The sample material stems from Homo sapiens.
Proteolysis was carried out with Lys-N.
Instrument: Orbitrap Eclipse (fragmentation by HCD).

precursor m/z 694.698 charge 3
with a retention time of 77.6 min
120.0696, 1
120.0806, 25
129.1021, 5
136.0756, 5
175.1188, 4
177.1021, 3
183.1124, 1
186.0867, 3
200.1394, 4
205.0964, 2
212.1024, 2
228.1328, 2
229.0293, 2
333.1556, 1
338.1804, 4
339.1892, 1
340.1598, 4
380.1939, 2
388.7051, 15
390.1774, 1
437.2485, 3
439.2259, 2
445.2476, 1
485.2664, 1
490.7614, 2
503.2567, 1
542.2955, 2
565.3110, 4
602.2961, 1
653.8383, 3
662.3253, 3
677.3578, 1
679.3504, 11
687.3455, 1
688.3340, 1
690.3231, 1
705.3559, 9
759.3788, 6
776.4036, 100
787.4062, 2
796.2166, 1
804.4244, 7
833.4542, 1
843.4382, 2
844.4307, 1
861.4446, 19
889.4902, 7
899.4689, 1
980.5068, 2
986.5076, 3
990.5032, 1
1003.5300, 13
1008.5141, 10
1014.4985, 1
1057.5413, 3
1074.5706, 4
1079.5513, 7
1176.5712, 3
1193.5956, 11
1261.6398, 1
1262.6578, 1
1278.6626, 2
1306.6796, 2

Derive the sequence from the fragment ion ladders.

Since the precursor at m/z 694.698 has charge 3+, its neutral mass is 2081.072 Da.

The y-ion series, read from the C-terminus, with a start of 19.018 (water plus a proton):
y1 175.1188: +156.1010 = R
y2 338.1804: +163.0616 = Y
y3 437.2485: +99.0681 = V
y4 565.3110: +128.0625 = Q
y5 679.3504: +114.0394 = N
y6 776.4036: +97.0532 = P
y7 889.4902: +113.0866 = L/I
y8 1003.5300: +114.0398 = N
y9 1074.5706: +71.0406 = A
y11 1278.6626: +204.0920 = a gap, perhaps F + G
Remainder from the last y ion to MH+: 803.42 = an unread stretch

Here is the b series, read from the N-terminus and starting from a proton (1.007):
b 485.2664: +484.2591 = an unread stretch
b 542.2955: +57.0291 = G
b 705.3559: +163.0604 = Y
b 804.4244: +99.0685 = V
b 861.4446: +57.0202 = G
b 1008.5141: +147.0695 = F
b 1079.5513: +71.0372 = A
b 1193.5956: +114.0443 = N
b 1306.6796: +113.0840 = L/I

Reading, N- to C-terminus: {484.2591}GYVGFANLPNQVYR (unresolved stretches are given as masses). L = Leu or Ile.

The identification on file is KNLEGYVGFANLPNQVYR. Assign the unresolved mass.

484.2591: KNLE, 484.265 by calculation
Calculated mass 2081.069 Da; observed 2081.072 Da.

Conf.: near certain
Peak assignments: 120.0806 is imm F, 136.0756 is imm Y, 175.1188 is y1, 177.1021 is GF-CO internal, 186.0867 is AN internal, 200.1394 is NL-CO internal, 205.0964 is GF internal, 212.1024 is PN internal, 228.1328 is NL internal, 333.1556 is FAN internal, 338.1804 is y2, 340.1598 is PNQ internal, 380.1939 is y6-NH3(2+), 388.7051 is y6(2+), 390.1774 is GFAN internal, 437.2485 is y3, 445.2476 is y7(2+), 485.2664 is b4, 542.2955 is b5, 565.3110 is y4, 602.2961 is PNQVY internal, 653.8383 is b12(2+), 662.3253 is y5-NH3, 677.3578 is a6, 679.3504 is y5, 687.3455 is b6-H2O, 688.3340 is b6-NH3, 705.3559 is b6, 776.4036 is y6, 787.4062 is b7-NH3, 804.4244 is b7, 833.4542 is a8, 843.4382 is b8-H2O, 861.4446 is b8, 889.4902 is y7, 986.5076 is y8-NH3, 990.5032 is b9-H2O, 1003.5300 is y8, 1008.5141 is b9, 1057.5413 is y9-NH3, 1074.5706 is y9, 1079.5513 is b10, 1176.5712 is b11-NH3, 1193.5956 is b11, 1261.6398 is y11-NH3, 1278.6626 is y11, 1306.6796 is b12